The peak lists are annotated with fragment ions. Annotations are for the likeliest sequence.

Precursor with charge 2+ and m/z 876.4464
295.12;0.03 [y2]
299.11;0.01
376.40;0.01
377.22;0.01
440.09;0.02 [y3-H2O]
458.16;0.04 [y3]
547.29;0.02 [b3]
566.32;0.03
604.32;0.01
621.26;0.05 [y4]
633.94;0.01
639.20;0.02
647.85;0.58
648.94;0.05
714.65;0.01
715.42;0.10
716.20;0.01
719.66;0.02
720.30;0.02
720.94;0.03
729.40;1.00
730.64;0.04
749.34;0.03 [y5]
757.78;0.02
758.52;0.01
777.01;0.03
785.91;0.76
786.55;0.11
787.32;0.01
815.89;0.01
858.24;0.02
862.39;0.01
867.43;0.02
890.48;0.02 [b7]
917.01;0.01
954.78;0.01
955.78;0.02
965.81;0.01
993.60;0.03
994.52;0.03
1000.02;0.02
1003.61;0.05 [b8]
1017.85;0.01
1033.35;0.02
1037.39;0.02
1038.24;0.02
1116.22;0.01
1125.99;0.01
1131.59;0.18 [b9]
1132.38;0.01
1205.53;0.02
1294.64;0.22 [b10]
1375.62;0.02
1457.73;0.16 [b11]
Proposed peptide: [TMT6plex]-FGIGDGNLQYYLY, probability 99%
Modified residues: a TMT 6/10/11-plex tag on the N-terminus
Calculated mass: 1750.8769 Da
Cleavages seen: 6 of 12
Measured neutral mass: 1750.878 Da
Order not shown by the fragments: F1-I3, G4-N7, L12-Y13

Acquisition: Sample species: Homo sapiens. Proteolytic enzyme: trypsin. MS instrument: Orbitrap Fusion Lumos | fragmentation: CID. Expect fragment mass errors of up to 0.5 m/z.